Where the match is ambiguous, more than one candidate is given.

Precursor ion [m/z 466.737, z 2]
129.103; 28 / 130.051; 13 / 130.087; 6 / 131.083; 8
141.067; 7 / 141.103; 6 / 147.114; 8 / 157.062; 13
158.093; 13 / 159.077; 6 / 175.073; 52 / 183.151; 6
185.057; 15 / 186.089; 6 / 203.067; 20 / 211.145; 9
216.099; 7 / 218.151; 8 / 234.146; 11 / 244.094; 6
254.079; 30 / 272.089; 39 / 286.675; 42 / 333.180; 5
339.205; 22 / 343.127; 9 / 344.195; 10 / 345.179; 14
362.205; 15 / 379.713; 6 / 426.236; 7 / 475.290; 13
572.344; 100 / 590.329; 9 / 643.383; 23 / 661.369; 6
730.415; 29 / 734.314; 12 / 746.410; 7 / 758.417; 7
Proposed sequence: DSSAPLQSK
Match probability: 99%
PTMs: none
Monoisotopic mass: 931.4611 Da
Bond coverage: 7 of 8
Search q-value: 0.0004
Protein: Protein PRRC2C-like (LOC113493000, A0A7E5VE28)
Position in protein: 360-368
Labelled peaks:
129.103  y1-H2O
130.087  y1-NH3
131.083  internal-SA-CO
141.067  internal-SA-H2O
147.114  y1
159.077  internal-SA
175.073  a2
183.151  internal-PL-CO
185.057  b2-H2O
203.067  b2
211.145  internal-PL
216.099  internal-QS
234.146  y2
272.089  b3-H2O
286.675  y5++
339.205  internal-PLQ
343.127  b4-H2O
344.195  y3-H2O
345.179  y3-NH3
362.205  y3
426.236  internal-PLQS
475.290  y4
572.344  y5
643.383  y6
730.415  y7

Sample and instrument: Species of origin: Trichoplusia ni. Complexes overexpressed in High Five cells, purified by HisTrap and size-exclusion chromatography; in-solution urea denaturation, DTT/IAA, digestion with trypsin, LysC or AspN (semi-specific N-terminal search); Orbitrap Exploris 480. Recorded for this sample: strain: High Five cells; material: purified recombinant human UBR4/KCMF1/CALM1 complex with copurified insect proteins; extract: HisTrap affinity and size-exclusion purification. Cleavage enzyme: trypsin. Fragmentation: HCD; instrument: Orbitrap Exploris 480.